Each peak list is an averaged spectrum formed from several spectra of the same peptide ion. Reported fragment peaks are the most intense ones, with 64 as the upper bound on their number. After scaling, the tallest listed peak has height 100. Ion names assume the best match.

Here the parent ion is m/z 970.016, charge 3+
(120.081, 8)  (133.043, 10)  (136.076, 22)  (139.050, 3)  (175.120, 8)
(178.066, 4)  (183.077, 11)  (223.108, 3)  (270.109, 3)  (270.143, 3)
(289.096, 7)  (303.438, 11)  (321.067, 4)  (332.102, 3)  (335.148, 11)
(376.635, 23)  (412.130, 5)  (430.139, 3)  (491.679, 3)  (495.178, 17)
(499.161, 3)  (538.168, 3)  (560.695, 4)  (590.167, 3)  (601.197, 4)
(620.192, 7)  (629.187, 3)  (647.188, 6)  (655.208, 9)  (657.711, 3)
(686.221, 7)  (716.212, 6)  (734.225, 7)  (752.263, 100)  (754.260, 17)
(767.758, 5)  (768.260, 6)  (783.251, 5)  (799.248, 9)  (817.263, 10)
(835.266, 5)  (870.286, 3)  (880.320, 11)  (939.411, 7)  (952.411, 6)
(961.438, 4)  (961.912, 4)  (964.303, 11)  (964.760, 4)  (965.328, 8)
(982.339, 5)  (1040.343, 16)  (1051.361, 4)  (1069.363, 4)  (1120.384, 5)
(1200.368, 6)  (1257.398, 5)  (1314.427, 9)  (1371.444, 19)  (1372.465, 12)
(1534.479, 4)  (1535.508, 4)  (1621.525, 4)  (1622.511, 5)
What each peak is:
175.12: y1 +R
335.15: y2 +C[Carbamidomethyl]
495.18: y3 +C[Carbamidomethyl]
655.21: y4 +C[Carbamidomethyl]
376.64: y5(2+) +P
880.32: y6 +Q
1040.34: y7 +C[Carbamidomethyl]
1200.37: y8 +C[Carbamidomethyl]
1257.40: y9 +G
629.19: y9(2+)
1314.43: y10 +G
657.71: y10(2+)
1371.44: y11 +G
686.22: y11(2+)
1534.48: y12 +Y
767.76: y12(2+)
1621.53: y13 +S
183.08: b2-H2O
270.11: b3-H2O
430.14: b4-H2O
590.17: b5-H2O
647.19: b6-H2O
734.23: b7-H2O
835.27: b8-H2O
982.34: b9-H2O
1069.36: b10-H2O
289.10: int C[Carbamidomethyl]Q
321.07: int C[Carbamidomethyl]C[Carbamidomethyl]
332.10: int GGGC[Carbamidomethyl]
120.08: Imm-F
133.04: Imm-C(cam)
136.08: Imm-Y
768.26: y12(2+) iso1
1372.47: y11 iso1
1622.51: y13 iso1
Candidates, best first:
1. [Acetyl]-TGSC[Carbamidomethyl]C[Carbamidomethyl]GSTFSSLSYGGGC[Carbamidomethyl]C[Carbamidomethyl]QPC[Carbamidomethyl]C[Carbamidomethyl]C[Carbamidomethyl]R [99%]
Mods: acetylation on the N-terminus, carbamidomethylation on C4, carbamidomethylation on C5, carbamidomethylation on C18, carbamidomethylation on C19, carbamidomethylation on C22, carbamidomethylation on C23 and carbamidomethylation on C24; Monoisotopic mass: 2907.0267 Da; Explained intensity: 52%

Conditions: Taxon: Escherichia coli. For these spectra the fragmentation method was HCD.